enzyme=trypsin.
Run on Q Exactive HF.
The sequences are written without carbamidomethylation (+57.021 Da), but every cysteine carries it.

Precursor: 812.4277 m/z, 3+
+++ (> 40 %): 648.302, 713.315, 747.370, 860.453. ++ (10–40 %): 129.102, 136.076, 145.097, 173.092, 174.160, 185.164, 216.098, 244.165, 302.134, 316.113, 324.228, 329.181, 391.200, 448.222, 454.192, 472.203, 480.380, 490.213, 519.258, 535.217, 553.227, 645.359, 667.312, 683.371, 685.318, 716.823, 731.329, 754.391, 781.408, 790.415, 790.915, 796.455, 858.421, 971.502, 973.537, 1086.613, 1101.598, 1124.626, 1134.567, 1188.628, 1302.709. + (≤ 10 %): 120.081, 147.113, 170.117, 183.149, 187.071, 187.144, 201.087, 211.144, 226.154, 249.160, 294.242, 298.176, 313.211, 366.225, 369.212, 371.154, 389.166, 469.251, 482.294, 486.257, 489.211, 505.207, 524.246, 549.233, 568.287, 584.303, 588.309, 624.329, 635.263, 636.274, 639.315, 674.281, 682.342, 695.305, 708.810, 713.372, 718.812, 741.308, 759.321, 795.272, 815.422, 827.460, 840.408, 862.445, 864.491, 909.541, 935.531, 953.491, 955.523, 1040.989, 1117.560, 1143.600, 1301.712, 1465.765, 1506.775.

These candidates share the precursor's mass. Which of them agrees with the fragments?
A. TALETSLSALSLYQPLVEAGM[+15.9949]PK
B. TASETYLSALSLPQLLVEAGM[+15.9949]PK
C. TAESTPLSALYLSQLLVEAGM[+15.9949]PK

Answer: C, TAESTPLSALYLSQLLVEAGM[+15.9949]PK. The number of matched b and y ions is 10 for A, 13 for B and 19 for C.

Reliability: confident
Fragment ions: 860.453 = y8, 747.370 = y7, 648.302 = y6, 244.165 = y2, 136.076 = immonium Y, 448.222 = y4, 973.537 = y9, 519.258 = y5, 173.092 = b2, 1188.628 = y11, 391.200 = y3, 302.134 = b3, 216.098 = int. SQ, 472.203 = b5-H2O, 971.502 = b10, 1101.598 = y10, 796.455 = y8-CH4SO, 145.097 = a2, 1124.626 = y11-CH4SO, 645.359 = int. PLSALY, 858.421 = b9, 490.213 = b5, 683.371 = y7-CH4SO, 1302.709 = y12 isotope, 1134.567 = b11, 129.102 = y1-H2O, 329.181 = int. LSQ, 584.303 = y6-CH4SO, 909.541 = y9-CH4SO, 369.212 = int. PLSA, 1301.712 = y12, 840.408 = b9-H2O, 955.523 = y9-H2O, 371.154 = b4-H2O, 147.113 = y1, 482.294 = int. PLSAL, 226.154 = y2-H2O, 183.149 = int. PL-CO, 298.176 = int. PLS, 211.144 = int. PL, 682.342 = b7-H2O, 953.491 = b10-H2O, 389.166 = b4, 201.087 = int. AE